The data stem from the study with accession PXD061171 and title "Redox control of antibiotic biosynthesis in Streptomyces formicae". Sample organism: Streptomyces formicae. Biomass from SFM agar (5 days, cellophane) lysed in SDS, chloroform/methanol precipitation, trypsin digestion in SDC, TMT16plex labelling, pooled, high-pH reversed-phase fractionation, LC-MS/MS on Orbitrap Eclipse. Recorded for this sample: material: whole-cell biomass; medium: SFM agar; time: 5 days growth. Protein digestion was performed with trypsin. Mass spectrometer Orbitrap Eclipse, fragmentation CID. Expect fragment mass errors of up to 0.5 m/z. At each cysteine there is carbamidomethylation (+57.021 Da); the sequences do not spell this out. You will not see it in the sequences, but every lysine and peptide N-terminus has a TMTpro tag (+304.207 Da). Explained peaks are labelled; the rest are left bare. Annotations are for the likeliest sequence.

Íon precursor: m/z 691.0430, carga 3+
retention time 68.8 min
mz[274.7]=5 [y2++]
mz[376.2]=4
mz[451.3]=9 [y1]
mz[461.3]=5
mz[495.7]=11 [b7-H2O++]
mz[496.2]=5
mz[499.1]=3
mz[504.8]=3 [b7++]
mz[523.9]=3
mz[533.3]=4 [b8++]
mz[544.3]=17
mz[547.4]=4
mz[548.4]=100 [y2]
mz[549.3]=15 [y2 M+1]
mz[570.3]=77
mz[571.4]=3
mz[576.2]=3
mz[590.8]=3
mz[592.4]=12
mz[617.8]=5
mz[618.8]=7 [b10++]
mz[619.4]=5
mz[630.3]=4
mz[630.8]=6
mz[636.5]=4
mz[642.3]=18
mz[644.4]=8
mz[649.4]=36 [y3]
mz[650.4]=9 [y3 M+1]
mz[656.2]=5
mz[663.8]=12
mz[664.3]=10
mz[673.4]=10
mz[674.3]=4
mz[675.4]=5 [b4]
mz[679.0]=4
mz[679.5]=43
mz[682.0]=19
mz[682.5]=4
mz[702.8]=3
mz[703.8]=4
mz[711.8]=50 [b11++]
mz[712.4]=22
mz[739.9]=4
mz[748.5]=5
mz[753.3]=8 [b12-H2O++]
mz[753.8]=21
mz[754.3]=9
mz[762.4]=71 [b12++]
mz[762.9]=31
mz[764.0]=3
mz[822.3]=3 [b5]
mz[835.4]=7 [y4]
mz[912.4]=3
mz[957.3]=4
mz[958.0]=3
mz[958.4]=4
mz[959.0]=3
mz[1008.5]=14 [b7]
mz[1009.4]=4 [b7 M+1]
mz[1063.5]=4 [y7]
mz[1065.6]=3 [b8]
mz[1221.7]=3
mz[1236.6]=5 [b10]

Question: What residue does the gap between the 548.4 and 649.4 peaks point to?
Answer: Taking the difference yields 101.0, in agreement with threonine (T), residue mass 101.0.

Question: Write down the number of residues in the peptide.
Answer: Residue count: 14.

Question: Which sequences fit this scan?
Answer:
  GEIAM[+15.9949]SVGGNWTPK (confidence 99%)

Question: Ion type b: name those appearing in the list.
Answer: b4, b5, b7, b8, b10, b11 and b12.

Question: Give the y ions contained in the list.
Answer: y1, y2, y3, y4 and y7.

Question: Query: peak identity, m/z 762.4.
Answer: Ion: b12++. m/z: 762.4. Corresponds to the first 12 residues (GEIAMSVGGNWT), charge 2+.